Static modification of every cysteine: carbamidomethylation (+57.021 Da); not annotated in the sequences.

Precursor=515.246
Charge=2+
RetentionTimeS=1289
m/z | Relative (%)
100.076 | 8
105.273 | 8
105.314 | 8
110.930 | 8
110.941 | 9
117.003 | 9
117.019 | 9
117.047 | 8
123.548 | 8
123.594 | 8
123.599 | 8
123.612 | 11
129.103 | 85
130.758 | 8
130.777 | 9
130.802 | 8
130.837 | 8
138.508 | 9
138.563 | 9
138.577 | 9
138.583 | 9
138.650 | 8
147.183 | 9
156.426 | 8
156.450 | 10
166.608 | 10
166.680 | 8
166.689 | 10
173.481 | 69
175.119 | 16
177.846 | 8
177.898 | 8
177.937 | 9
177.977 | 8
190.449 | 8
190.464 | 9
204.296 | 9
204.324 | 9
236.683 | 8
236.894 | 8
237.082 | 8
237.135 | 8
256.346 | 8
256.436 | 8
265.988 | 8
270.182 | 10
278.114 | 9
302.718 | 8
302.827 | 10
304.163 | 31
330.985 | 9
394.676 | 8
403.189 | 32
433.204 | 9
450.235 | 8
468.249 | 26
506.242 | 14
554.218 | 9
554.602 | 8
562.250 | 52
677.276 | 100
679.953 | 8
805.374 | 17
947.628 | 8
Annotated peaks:
| m/z | ion |
|---|---|
| 175.119 | y(1) |
| 304.163 | y(2) |
| 433.204 | y(3) |
| 562.250 | y(4) |
| 677.276 | y(5) |
| 805.374 | y(6) |
| 403.189 | y(6)²⁺ |
| 468.249 | b(4) |
| 394.676 | y(6)-NH3²⁺ |
| 450.235 | b(4)-H2O |
| 506.242 | p-H2O²⁺ |
Best candidate: (pyro)-QLKDEEER, very strong
Mods: cyclisation to pyroglutamate on the N-terminus
Calculated monoisotopic mass: 1028.4775 Da
Bonds covered: 6 of 7
Source protein: Small ribosomal subunit protein bS1 (rpsA, Q726F8)
Location: 537-544
Measured neutral mass: 1028.477 Da

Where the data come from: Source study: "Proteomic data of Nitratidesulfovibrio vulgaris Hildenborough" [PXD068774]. This one is from Nitratidesulfovibrio vulgaris str. Hildenborough. The digestion used trypsin. Spectra were recorded on Orbitrap Fusion using HCD fragmentation.